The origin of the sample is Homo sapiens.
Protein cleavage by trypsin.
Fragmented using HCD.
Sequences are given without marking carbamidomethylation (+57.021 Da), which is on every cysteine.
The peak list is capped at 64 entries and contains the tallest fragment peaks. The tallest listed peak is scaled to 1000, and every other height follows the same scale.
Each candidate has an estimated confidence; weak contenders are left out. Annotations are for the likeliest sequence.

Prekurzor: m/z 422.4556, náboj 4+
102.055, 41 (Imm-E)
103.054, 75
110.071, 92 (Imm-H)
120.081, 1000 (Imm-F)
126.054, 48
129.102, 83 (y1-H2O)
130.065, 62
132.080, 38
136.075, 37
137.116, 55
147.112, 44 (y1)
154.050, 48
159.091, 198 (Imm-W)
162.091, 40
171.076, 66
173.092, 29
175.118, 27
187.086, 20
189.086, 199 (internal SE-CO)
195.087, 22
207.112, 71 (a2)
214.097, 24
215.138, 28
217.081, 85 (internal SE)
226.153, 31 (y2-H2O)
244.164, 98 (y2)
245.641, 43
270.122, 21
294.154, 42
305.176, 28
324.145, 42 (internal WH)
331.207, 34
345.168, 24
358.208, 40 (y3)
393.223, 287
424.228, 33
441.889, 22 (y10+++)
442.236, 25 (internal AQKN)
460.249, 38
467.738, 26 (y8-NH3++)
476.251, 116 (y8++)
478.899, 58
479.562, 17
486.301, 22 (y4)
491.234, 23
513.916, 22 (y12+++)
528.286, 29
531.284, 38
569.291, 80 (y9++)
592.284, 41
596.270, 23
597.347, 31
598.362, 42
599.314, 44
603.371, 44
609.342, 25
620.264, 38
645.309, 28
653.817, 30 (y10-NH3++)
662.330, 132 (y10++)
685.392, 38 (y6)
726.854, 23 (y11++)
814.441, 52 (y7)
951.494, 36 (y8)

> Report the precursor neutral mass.
Subtract 1.00728 from the m/z and multiply the result by 4: 1685.793 Da.

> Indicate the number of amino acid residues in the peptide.
13 residues.

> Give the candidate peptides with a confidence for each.
FSEWWHEAQKNPK
Assignment confidence: firm

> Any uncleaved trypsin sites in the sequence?
The peptide has 1, after K10.

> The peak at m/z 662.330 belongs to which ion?
m/z 662.330 = y10++; the last 10 residues (WWHEAQKNPK), charge 2+.